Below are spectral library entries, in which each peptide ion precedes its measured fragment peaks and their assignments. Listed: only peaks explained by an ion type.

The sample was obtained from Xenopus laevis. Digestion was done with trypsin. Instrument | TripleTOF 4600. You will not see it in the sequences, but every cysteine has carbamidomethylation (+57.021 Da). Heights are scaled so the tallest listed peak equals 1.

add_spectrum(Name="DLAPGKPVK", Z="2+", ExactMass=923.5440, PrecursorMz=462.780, productMz=np.array([229.12, 283.18, 300.16, 343.24, 528.35, 625.40, 696.44, 924.55]), RelativeIntensity=np.array([0.420, 0.041, 0.167, 0.151, 0.024, 1.000, 0.339, 0.794]), annotation=["b2", "int(PGK)", "b3", "y3", "y5", "y6", "y7", "prec"])
Match probability: 99%

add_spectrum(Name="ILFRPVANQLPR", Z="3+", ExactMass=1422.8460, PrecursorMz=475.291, productMz=np.array([227.18, 255.14, 257.17, 272.18, 385.25, 417.27, 513.32, 517.31, 530.35, 627.37, 726.47, 797.51, 877.50, 894.53, 911.55, 1050.62, 1180.68, 1197.70, 1293.76, 1310.78]), RelativeIntensity=np.array([0.020, 0.020, 0.011, 0.055, 0.042, 0.020, 0.051, 0.027, 0.014, 0.045, 0.020, 0.037, 0.020, 0.122, 0.034, 0.043, 0.101, 1.000, 0.076, 0.516]), annotation=["b2", "y2-17", "y4^2+", "y2", "y3", "int(LFR)", "y4", "y9-17^2+", "b4", "y5", "b6", "b7", "y8-17", "y8", "b8", "y9", "y10-17", "y10", "y11-17", "y11"])
Match probability: 99%

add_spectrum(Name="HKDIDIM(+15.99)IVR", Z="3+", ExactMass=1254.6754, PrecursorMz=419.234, productMz=np.array([266.16, 274.19, 381.19, 387.27, 470.31, 494.27, 534.31, 591.30, 609.31, 647.39, 704.37, 722.38, 805.43, 869.43, 982.51, 1255.69]), RelativeIntensity=np.array([0.029, 0.028, 0.018, 0.136, 0.135, 0.026, 0.027, 0.055, 0.154, 0.046, 0.023, 0.043, 0.062, 0.032, 0.023, 1.000]), annotation=["b2", "y2", "b3", "y3", "y4-64", "b4", "y4", "b5-18", "b5", "y5", "b6-18", "b6", "b7-64", "b7", "b8", "prec"])
Match probability: 99%